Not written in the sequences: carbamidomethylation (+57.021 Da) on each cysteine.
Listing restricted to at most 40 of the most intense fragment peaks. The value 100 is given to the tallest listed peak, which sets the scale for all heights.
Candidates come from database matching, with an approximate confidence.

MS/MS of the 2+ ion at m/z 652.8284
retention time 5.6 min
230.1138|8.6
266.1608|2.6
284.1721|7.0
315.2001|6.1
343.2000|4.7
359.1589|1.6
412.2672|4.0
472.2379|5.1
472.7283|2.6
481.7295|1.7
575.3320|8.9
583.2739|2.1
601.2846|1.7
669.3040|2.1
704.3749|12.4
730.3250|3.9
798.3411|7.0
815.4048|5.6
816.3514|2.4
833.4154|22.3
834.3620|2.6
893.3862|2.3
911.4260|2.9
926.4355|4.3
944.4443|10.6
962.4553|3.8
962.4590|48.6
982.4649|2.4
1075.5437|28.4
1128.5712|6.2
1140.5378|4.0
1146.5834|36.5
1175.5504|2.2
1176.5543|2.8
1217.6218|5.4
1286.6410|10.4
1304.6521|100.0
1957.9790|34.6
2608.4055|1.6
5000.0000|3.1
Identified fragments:
mz,ion
230.1138,b3
266.1608,y2-H2O
284.1721,y2
343.2000,b4
412.2672,y3
472.2379,b5
472.7283,y7-H2O++
481.7295,y7++
575.3320,y4
583.2739,b6-H2O
601.2846,b6
704.3749,y5
730.3250,b7
815.4048,y6-H2O
833.4154,y6
893.3862,b8
944.4443,y7-H2O
962.4590,y7
1075.5437,y8
1128.5712,y9-H2O
1140.5378,b10-H2O
1146.5834,y9
1217.6218,y10
1304.6521,precursor
First choice: SAAIEEEYKHK
Match probability: 99%
Precursor error: +1.1 ppm | Bonds covered: 9 of 10 | Precursor neutral mass: 1303.642 Da | Order not fixed by the main ion series: H10-K11

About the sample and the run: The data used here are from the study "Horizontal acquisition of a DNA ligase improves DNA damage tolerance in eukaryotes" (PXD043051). Taxon: Adineta vaga. Experimental condition: material: whole animal soluble protein extract. The peptides come from proteins digested with trypsin. Instrument | timsTOF Pro.